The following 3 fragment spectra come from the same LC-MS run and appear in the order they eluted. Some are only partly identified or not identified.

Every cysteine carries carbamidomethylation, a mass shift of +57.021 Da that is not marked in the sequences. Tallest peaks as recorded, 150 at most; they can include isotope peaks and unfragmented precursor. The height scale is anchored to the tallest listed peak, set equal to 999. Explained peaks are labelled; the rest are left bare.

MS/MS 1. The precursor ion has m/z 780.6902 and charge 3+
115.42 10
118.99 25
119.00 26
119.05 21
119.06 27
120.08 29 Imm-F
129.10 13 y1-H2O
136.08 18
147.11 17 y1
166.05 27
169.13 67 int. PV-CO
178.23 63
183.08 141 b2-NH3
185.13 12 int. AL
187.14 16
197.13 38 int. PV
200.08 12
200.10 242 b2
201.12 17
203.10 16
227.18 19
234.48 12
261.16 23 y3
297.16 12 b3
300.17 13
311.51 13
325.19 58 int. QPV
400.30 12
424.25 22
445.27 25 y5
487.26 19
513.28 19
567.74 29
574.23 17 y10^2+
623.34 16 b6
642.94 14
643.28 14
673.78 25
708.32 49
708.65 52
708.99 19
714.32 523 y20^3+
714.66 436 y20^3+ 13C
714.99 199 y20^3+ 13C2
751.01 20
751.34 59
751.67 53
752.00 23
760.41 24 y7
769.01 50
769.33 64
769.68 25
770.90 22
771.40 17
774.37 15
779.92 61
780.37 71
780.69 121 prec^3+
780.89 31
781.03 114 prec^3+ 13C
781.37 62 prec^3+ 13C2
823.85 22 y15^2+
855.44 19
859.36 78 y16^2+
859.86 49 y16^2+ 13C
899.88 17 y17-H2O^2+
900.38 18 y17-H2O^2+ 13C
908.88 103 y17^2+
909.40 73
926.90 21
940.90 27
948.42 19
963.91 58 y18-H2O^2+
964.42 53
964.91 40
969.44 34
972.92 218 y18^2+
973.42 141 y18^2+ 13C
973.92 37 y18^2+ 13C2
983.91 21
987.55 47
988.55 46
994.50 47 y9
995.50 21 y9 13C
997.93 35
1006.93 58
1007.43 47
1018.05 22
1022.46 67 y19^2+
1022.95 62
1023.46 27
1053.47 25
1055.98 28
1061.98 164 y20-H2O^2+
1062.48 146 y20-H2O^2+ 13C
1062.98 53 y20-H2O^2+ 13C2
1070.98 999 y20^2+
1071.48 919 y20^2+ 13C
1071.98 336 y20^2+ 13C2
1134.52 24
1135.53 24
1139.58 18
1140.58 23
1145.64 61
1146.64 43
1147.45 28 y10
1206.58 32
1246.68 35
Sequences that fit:
* AQPVQVAEGSEPDSFWEALGGK and a calcium ion in place of two protons (+37.947 Da), position not fixed by the fragments: 0.90

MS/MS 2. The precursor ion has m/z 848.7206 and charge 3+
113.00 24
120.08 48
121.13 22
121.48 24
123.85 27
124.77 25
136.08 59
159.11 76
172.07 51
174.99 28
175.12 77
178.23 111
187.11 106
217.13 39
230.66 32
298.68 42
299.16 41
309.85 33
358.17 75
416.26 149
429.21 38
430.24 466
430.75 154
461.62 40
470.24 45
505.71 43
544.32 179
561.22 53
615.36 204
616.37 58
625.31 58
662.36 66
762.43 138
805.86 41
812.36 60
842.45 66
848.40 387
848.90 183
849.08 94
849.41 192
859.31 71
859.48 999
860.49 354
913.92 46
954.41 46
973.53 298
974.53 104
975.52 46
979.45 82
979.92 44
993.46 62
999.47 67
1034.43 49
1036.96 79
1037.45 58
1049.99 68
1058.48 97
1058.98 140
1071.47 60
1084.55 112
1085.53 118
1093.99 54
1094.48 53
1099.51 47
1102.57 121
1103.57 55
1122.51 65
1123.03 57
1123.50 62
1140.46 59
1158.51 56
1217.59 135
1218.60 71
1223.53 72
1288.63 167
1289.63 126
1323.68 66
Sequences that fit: no peptide assigned

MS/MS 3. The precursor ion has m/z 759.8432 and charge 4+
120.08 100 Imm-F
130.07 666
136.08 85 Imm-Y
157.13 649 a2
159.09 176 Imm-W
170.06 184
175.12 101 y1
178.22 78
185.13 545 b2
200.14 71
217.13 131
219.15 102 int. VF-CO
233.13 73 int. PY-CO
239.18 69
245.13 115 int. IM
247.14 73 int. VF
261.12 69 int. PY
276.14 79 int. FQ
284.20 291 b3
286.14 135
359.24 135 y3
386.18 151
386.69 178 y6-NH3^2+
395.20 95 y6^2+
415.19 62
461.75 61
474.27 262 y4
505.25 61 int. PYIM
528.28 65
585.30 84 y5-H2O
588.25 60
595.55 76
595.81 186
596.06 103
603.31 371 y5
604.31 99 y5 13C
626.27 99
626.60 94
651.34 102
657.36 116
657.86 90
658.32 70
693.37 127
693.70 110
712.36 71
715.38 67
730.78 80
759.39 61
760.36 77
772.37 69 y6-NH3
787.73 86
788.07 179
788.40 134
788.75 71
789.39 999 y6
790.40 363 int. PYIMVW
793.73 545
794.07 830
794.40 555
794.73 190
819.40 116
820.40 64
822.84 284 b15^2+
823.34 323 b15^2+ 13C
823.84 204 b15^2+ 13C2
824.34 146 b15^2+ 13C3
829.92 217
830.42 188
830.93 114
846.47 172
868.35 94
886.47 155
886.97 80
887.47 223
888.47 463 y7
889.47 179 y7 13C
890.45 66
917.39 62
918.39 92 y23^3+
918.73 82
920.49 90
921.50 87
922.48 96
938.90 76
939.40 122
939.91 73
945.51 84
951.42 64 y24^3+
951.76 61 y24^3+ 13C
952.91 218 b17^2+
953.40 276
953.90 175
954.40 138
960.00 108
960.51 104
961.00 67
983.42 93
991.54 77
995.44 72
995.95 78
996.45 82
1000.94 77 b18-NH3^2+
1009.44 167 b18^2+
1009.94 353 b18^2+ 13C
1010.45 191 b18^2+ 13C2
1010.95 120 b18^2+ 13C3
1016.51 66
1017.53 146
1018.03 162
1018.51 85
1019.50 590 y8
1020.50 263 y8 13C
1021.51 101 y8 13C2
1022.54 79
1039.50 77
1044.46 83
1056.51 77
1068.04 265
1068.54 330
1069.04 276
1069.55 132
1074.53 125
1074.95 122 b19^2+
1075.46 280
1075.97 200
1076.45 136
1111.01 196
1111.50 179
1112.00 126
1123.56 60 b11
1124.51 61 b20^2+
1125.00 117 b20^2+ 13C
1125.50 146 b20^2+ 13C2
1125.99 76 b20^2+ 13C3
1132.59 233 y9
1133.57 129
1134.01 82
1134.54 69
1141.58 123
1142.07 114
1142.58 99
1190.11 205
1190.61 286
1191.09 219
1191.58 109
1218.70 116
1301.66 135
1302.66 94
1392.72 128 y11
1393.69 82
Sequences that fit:
* AIVFQEGPGSHPDQQPYIMVWEDLAR and an iron(III) ion in place of three protons (+52.911 Da), position not fixed by the fragments: 0.40

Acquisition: Sample from Mus musculus. Conditions of this sample: strain: MIN6; material: small extracellular vesicles from beta cells. Proteolysis was carried out with trypsin. Fragmentation was carried out by HCD, with Orbitrap Fusion Lumos as the instrument.